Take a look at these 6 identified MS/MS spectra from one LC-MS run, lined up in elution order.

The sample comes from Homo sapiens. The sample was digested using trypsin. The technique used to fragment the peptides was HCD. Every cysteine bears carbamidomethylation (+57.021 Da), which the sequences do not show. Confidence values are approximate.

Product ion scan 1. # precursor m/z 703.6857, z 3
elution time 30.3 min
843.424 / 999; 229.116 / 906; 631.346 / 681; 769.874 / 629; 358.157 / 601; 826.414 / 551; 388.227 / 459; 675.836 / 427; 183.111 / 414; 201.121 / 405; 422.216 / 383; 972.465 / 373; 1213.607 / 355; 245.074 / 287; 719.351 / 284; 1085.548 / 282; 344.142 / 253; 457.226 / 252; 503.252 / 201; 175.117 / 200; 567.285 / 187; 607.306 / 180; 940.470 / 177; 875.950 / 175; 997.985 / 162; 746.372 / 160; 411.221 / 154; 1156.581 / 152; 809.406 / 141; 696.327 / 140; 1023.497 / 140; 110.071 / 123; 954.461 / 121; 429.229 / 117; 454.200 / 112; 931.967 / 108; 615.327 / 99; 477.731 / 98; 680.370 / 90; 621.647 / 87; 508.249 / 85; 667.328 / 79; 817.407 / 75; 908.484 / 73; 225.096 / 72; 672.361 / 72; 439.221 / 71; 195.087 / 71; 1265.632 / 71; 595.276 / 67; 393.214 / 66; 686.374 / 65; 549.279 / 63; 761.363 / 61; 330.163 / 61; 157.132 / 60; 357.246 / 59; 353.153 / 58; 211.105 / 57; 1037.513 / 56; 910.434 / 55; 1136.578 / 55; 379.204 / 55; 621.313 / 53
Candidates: {"LDEVITSHGAIEPDKDNVR with an M+1 precursor": 0.90}
Calculated mass: 2107.0546 Da
Fragment ions: y7 (843.42) | b2 (229.12) | y5 (631.35) | y14^2 (769.87) | b3 (358.16) | y15^2 (826.41) | y3 (388.23) | y12^2 (675.84) | a2 (201.12) | y7^2 (422.22) | y8 (972.47) | y11 (1213.61) | internal DE (245.07) | y13^2 (719.35) | y9 (1085.55) | internal DEV (344.14) | b4 (457.23) | y4 (503.25) | y1 (175.12) | y11^2 (607.31) | y17^2 (940.47) | y16^2 (875.95) | y18^2 (997.99) | y6 (746.37) | internal AIEP (411.22) | y10 (1156.58) | b10 (1023.50) | immonium H (110.07) | y8-18 (954.46) | a4 (429.23) | y8-18^2 (477.73) | y12-17^2 (667.33) | y15-18^2 (817.41) | internal SH (225.10) | internal HG (195.09) | b12 (1265.63) | y14-17^2 (761.36) | a3 (330.16) | internal SHGA (353.15) | b2-18 (211.11) | b11 (1136.58) | internal HGAI (379.20)

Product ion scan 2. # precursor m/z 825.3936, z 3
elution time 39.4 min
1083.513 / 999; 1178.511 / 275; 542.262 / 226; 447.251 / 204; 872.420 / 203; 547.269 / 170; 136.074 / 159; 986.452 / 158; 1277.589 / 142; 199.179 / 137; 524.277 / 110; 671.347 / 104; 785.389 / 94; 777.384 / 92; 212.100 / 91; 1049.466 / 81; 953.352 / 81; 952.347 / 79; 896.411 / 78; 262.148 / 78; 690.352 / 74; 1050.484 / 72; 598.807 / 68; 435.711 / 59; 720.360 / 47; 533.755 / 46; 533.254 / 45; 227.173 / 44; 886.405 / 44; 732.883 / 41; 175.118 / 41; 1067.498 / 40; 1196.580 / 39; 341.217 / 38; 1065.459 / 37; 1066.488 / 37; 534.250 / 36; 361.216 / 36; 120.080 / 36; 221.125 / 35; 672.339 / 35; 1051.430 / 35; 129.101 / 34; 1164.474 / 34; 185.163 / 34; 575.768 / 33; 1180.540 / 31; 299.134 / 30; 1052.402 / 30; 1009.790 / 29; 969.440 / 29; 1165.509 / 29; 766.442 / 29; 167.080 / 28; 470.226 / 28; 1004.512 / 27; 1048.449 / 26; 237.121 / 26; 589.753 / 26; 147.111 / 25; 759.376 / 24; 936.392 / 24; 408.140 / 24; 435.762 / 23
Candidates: {"IIDKEGDDYEVIPNSNFYVSR with an M+1 precursor": 0.90}
Calculated mass: 2472.1809 Da
Fragment ions: y9 (1083.51) | b10 (1178.51) | y9^2 (542.26) | y7 (872.42) | immonium Y (136.07) | y8 (986.45) | b11 (1277.59) | a2 (199.18) | y4 (524.28) | y5 (671.35) | y6 (785.39) | internal PN (212.10) | b9 (1049.47) | y2 (262.15) | y10^2 (598.81) | y9-17^2 (533.76) | y9-18^2 (533.25) | b2 (227.17) | b8 (886.41) | y1 (175.12) | y10 (1196.58) | y18^2 (1066.49) | y3 (361.22) | immonium F (120.08) | y20^2 (1180.54) | internal PNS (299.13) | y8-17 (969.44) | b18-17^2 (1048.45) | b10^2 (589.75) | internal DYE (408.14)

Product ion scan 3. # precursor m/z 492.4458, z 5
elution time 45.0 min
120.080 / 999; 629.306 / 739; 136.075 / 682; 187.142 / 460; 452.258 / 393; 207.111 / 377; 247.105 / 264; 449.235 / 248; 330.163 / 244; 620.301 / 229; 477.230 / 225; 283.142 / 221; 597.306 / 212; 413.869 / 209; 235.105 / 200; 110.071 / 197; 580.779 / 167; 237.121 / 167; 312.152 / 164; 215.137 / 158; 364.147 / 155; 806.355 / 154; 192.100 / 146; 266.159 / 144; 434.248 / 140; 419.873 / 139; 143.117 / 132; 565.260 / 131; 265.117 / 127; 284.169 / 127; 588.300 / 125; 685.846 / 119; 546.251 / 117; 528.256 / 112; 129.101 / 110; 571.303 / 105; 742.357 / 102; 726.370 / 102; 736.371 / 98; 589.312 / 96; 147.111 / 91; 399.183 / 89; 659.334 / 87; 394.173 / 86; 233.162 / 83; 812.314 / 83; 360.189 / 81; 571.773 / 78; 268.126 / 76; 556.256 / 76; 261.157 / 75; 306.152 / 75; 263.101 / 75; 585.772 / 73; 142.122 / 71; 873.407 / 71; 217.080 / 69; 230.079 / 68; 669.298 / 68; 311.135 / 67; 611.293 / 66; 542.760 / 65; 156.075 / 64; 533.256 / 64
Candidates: {"LTDFLSFYTLPSTVM[Oxidation]HHPAHK": 0.99}
Calculated mass: 2457.2151 Da
Fragment ions: immonium F (120.08) | y11^2 (629.31) | immonium Y (136.08) | a2 (187.14) | y4 (452.26) | internal SF-28 (207.11) | internal YT-18 (247.11) | a4 (449.24) | b3 (330.16) | y11-18^2 (620.30) | b4 (477.23) | internal FY-28 (283.14) | y11-64^2 (597.31) | internal SF (235.11) | immonium H (110.07) | y10^2 (580.78) | internal YT-28 (237.12) | b3-18 (312.15) | b2 (215.14) | internal TDF (364.15) | y2-18 (266.16) | y4-18 (434.25) | y11^3 (419.87) | internal YT (265.12) | y2 (284.17) | y12^2 (685.85) | y9-18^2 (528.26) | y1-18 (129.10) | y6 (726.37) | y13^2 (736.37) | y5 (589.31) | y1 (147.11) | b6-18 (659.33) | internal FL-28 (233.16) | y10-18^2 (571.77) | internal FL (261.16) | internal HPA (306.15) | internal DF (263.10) | y7 (873.41) | internal TD (217.08) | internal PSTVM[Oxidation]H (669.30) | internal FY (311.14)

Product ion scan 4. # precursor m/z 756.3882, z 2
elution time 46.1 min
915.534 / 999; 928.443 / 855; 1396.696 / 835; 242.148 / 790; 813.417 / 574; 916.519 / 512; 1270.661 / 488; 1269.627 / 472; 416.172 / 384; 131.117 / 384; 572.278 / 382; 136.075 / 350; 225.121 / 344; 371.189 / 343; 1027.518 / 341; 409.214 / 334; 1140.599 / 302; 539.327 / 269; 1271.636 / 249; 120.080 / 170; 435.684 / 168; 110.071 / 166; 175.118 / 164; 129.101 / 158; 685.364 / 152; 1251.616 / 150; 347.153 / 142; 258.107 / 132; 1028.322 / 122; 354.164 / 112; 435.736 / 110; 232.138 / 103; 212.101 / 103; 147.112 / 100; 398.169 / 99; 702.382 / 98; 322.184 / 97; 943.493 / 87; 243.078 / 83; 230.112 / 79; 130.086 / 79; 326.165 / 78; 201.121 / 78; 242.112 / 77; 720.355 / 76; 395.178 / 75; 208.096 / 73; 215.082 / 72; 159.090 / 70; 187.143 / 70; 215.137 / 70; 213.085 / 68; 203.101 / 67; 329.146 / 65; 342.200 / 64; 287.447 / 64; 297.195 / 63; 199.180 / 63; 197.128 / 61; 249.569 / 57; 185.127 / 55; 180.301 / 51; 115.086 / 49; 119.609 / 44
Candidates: {"LQELVDQLYSFR with an M+1 precursor": 0.90}
Calculated mass: 1509.7827 Da
Fragment ions: y7 (928.44) | b2 (242.15) | y6 (813.42) | y10 (1269.63) | y4 (572.28) | immonium Y (136.08) | b2-17 (225.12) | b3 (371.19) | y8 (1027.52) | y3 (409.21) | y9 (1140.60) | immonium F (120.08) | y1 (175.12) | y5 (685.36) | y10-18 (1251.62) | internal QE (258.11) | b3-17 (354.16) | internal YSF (398.17) | y2 (322.18) | internal QE-28 (230.11) | internal ELV (342.20)

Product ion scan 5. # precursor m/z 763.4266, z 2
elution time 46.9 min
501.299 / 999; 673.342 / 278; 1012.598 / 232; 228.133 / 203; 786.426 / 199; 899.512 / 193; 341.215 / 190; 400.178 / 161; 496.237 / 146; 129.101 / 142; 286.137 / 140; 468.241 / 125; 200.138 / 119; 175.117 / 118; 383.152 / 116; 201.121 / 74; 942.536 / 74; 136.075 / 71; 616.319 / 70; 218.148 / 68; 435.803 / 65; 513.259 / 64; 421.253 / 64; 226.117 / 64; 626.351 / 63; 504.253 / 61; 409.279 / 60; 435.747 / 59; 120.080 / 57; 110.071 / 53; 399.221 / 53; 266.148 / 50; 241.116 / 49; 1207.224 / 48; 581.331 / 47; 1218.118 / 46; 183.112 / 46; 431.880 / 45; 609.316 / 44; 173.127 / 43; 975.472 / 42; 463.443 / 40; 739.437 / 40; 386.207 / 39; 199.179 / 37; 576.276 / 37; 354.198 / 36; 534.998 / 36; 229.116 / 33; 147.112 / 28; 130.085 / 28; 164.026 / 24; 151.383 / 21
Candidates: {"GDINILLIGDPSVAK with an M+1 precursor": 0.90}
Calculated mass: 1523.8559 Da
Fragment ions: y5 (501.30) | y7 (673.34) | y10 (1012.60) | internal IN (228.13) | y8 (786.43) | y9 (899.51) | internal INI (341.22) | b4 (400.18) | b5-17 (496.24) | y1-18 (129.10) | b3 (286.14) | y2-18 (200.14) | b4-17 (383.15) | y2-17 (201.12) | y6 (616.32) | y2 (218.15) | b5 (513.26) | b6 (626.35) | internal LIGD (399.22) | b6-17 (609.32) | b7 (739.44) | internal DI (229.12) | y1 (147.11) | y1-17 (130.09)

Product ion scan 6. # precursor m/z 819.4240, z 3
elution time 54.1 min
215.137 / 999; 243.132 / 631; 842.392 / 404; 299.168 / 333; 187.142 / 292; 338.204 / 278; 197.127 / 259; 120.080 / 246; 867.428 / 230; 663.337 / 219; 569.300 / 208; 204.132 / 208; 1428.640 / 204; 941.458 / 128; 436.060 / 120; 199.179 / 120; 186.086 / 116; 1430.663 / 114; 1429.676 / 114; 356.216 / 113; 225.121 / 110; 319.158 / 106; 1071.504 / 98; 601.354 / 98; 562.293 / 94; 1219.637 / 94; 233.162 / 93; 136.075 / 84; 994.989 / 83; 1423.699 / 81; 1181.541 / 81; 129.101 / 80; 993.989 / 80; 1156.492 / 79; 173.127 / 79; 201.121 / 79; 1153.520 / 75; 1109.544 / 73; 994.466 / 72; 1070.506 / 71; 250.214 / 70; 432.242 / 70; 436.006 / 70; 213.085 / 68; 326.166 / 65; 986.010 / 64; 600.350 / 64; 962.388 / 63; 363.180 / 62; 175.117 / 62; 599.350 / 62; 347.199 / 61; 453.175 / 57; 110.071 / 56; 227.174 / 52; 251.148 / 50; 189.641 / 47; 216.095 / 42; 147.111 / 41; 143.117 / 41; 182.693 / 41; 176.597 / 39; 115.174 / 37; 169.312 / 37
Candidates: {"ELLLGQLFLTEQEVSGEHLDGK with an M+1 precursor": 0.90}
Calculated mass: 2454.2642 Da
Fragment ions: a2 (215.14) | b2 (243.13) | y8 (842.39) | internal LGQ (299.17) | b3-18 (338.20) | immonium F (120.08) | y5 (569.30) | y2 (204.13) | y13 (1428.64) | y9 (941.46) | internal LL-28 (199.18) | internal GQ (186.09) | b3 (356.22) | b2-18 (225.12) | y3 (319.16) | y10 isotope (1071.50) | y11-17 (1181.54) | y1-18 (129.10) | y18^2 (993.99) | y10 (1070.51) | y4 (432.24) | immonium H (110.07) | internal LL (227.17) | internal HL (251.15) | y1 (147.11)